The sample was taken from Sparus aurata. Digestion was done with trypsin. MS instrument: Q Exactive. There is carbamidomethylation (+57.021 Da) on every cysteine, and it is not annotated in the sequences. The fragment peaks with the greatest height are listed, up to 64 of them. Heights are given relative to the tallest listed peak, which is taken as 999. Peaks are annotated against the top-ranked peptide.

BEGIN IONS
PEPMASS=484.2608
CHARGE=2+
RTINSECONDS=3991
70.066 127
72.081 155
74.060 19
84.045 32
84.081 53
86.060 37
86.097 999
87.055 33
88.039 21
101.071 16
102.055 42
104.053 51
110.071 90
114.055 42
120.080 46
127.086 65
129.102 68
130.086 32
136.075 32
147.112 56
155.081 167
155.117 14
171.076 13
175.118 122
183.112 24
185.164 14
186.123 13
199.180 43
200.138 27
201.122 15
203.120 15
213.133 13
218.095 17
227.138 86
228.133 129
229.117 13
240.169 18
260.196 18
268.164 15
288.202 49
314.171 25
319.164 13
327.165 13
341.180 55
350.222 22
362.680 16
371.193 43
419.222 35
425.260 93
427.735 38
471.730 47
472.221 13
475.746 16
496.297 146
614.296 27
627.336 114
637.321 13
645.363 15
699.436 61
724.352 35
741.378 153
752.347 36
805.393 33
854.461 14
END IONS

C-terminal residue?
The residue is arginine (R).

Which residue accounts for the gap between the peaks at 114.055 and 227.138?
They sit 113.083 apart, and that matches leucine or isoleucine (L/I) (residue mass 113.084).

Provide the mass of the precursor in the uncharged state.
Evaluating 2 × (m/z − 1.00728) gives 966.507 Da.

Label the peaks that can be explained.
{"86.06": "a1", "86.10": "Imm-L/I", "87.06": "Imm-N", "104.05": "Imm-M", "110.07": "Imm-H", "114.06": "b1", "175.12": "y1", "200.14": "int LN-28", "227.14": "b2", "228.13": "int LN", "288.20": "y2", "314.17": "y5^2", "341.18": "b3", "362.68": "y6-17^2", "371.19": "y6^2", "419.22": "y7-17^2", "425.26": "y3", "427.74": "y7^2", "472.22": "b4", "475.75": "parent-17^2", "496.30": "y4", "627.34": "y5", "724.35": "y6-17", "741.38": "y6", "854.46": "y7"}

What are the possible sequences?
(ac)-ALNMAHIR
Conf.: very high, 99%
Alternative assignments: none in contention

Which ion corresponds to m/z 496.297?
m/z 496.297 is y4: the last 4 residues (AHIR), charge 1+.

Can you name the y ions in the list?
y1, y2, y3, y4, y5, y6 and y7.